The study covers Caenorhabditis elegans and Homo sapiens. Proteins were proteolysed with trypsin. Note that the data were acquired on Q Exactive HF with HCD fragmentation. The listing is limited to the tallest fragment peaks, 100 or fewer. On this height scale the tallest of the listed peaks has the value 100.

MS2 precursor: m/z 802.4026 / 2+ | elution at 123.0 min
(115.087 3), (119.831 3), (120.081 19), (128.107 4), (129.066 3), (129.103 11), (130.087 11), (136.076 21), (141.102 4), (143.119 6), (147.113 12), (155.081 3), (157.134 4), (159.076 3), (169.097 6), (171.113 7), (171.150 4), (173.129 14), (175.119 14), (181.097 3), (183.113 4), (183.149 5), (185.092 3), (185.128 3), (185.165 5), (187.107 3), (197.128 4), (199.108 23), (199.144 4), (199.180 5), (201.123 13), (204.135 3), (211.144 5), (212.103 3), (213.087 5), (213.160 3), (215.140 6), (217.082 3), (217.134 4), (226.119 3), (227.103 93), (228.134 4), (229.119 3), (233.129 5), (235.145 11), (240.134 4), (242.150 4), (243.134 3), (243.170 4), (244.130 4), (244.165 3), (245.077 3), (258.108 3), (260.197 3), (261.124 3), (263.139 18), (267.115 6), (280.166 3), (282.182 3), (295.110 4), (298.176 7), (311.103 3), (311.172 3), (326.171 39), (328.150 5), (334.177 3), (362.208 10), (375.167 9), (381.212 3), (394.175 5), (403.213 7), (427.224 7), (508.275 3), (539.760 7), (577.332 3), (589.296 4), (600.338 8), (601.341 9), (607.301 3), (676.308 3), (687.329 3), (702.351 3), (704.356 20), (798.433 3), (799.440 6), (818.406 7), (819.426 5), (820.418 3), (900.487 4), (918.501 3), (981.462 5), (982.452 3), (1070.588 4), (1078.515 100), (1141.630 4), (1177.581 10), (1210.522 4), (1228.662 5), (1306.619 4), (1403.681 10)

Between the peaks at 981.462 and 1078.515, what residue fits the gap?
Delta = 97.053; match: proline (P) (residue mass 97.053).

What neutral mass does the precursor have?
Take the m/z, subtract 1.00728, multiply what remains by 2, and you get 1602.791 Da.

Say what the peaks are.
175.119	y1+ +R
403.213	y3+ +PM
607.301	y5+ +GF
704.356	y6+ +P
818.406	y7+ +N
981.462	y8+ +Y
1078.515	y9+ +P
539.760	y9++
1177.581	y10+ +V
589.296	y10++
1306.619	y11+ +E
1403.681	y12+ +P
201.123	b2+ +VT
298.176	b3+ +P
427.224	b4+ +E
687.329	y6-NH3+
183.113	b2-H2O+
280.166	b3-H2O+
508.275	b5-H2O+
173.129	a2+
326.171	int PEV
328.150	int TPE
375.167	int PYN
676.308	int PYNPGF
120.081	immonium F
136.076	immonium Y

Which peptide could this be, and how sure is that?
1) VTPEVPYNPGFPMR	very strong

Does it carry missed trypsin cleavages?
No, none.

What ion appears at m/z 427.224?
The annotation at m/z 427.224 is b4+, which stands for the first 4 residues (VTPE), charge 1+.